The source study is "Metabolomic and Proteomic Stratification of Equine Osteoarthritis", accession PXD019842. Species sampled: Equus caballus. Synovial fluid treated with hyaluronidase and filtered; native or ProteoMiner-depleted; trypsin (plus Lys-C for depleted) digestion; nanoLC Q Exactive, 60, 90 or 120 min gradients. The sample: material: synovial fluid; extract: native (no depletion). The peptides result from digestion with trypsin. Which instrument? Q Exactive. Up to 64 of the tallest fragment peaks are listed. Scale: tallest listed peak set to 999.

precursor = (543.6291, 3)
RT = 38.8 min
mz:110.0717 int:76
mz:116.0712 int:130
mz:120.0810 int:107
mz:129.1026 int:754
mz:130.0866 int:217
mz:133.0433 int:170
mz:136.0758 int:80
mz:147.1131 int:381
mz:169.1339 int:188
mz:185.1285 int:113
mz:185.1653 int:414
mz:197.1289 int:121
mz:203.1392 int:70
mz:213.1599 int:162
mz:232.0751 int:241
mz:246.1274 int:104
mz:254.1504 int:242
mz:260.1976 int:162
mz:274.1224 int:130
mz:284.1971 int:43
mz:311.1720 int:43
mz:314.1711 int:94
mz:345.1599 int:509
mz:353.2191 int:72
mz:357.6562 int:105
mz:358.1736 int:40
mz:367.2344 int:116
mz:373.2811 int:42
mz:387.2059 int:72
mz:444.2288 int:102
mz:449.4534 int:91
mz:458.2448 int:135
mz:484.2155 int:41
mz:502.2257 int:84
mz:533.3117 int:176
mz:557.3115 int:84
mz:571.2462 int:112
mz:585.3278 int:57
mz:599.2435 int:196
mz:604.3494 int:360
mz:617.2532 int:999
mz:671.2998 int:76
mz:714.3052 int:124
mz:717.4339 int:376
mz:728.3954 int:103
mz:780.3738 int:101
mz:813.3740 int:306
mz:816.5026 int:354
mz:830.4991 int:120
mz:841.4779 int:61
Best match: KNDSGDPVVIAC(+57.02)LIK (confidence 99%)
PTMs: carbamidomethylation on C12
Precursor error: +3.1 ppm
Explained intensity: 80%
Residues whose order the peaks leave open: K1-D3, S4-G5
Fragment annotation: y1-H2O at 129.1026; y1-NH3 at 130.0866; Imm-C(cam) at 133.0433; y1 at 147.1131; internal PV-CO at 169.1339; internal IA at 185.1285; internal VI-CO at 185.1653; internal PV at 197.1289; internal VI at 213.1599; internal AC(+57.02) at 232.0751; internal C(+57.02)L-CO at 246.1274; y2 at 260.1976; internal C(+57.02)L at 274.1224; internal VIA at 284.1971; internal IAC(+57.02) at 345.1599; b7++ at 357.6562; b3 at 358.1736; y3 at 373.2811; internal C(+57.02)LI at 387.2059; internal VIAC(+57.02) at 444.2288; internal IAC(+57.02)L at 458.2448; b5-H2O at 484.2155; b5 at 502.2257; y4 at 533.3117; b6-H2O at 599.2435; y5 at 604.3494; b6 at 617.2532; b7 at 714.3052; y6 at 717.4339; b8 at 813.3740; y7 at 816.5026